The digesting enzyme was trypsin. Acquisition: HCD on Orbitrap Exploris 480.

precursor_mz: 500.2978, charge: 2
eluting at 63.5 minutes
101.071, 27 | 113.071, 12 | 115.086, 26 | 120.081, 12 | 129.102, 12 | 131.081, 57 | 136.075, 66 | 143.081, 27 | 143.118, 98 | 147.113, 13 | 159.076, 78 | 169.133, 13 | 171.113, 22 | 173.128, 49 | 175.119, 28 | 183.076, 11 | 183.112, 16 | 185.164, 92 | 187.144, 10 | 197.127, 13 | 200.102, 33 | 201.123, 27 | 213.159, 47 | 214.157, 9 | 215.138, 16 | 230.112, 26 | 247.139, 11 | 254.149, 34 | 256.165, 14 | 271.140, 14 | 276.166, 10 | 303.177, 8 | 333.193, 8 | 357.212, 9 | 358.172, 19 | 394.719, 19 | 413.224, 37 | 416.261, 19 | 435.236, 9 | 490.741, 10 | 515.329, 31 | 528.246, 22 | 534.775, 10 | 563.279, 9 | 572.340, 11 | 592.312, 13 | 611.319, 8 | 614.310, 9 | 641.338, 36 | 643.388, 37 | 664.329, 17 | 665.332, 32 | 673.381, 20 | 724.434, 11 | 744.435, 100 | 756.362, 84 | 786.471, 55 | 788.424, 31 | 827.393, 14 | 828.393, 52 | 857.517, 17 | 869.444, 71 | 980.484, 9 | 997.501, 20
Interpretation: AAITQVLQR 45%; alternatively AALTQVLQR 45%
Measured neutral mass: 998.581 Da
Labelled peaks (top candidate): [(175.119, "y1"), (303.177, "y2"), (416.261, "y3"), (515.329, "y4"), (643.388, "y5"), (744.435, "y6"), (857.517, "y7"), (143.081, "b2"), (256.165, "b3"), (357.212, "b4"), (115.086, "a2"), (101.071, "imm. Q")]
Probably co-isolated: ASLSAAQIDLDHTR (3+, m/z 499.93): b2 159.076, y2 276.166, y3 413.224, y5 641.338, y6 756.362, y7 869.444, y8 997.501